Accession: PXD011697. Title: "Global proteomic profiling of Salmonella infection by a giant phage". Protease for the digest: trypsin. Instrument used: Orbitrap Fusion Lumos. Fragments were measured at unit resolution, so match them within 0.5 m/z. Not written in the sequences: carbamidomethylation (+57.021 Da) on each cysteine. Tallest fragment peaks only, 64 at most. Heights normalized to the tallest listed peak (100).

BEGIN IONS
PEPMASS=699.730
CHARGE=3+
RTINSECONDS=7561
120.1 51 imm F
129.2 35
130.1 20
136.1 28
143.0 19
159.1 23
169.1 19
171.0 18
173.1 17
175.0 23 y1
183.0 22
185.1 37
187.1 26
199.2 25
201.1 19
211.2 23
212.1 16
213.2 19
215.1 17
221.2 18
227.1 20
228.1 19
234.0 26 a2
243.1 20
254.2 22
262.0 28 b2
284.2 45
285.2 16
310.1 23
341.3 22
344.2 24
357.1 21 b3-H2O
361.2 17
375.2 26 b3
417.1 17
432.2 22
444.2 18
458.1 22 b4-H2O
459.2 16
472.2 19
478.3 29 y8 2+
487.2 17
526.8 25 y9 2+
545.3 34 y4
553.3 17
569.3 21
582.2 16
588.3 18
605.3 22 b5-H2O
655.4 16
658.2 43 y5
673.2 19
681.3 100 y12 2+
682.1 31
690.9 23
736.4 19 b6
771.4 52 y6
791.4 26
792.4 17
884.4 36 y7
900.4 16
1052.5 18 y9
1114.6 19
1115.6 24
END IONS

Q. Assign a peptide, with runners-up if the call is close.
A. NFLTFIPPDPALILEQLR (99%)

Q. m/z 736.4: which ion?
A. m/z 736.4, ion b6, the first 6 residues (NFLTFI), charge 1+.

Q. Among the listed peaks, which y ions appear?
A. y1, y4, y5, y6, y7, y8, y9 and y12.

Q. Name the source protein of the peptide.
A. Uncharacterized protein (SPN3US_0015, G5DEA8), residues 57 to 74.

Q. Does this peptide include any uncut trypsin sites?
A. None present.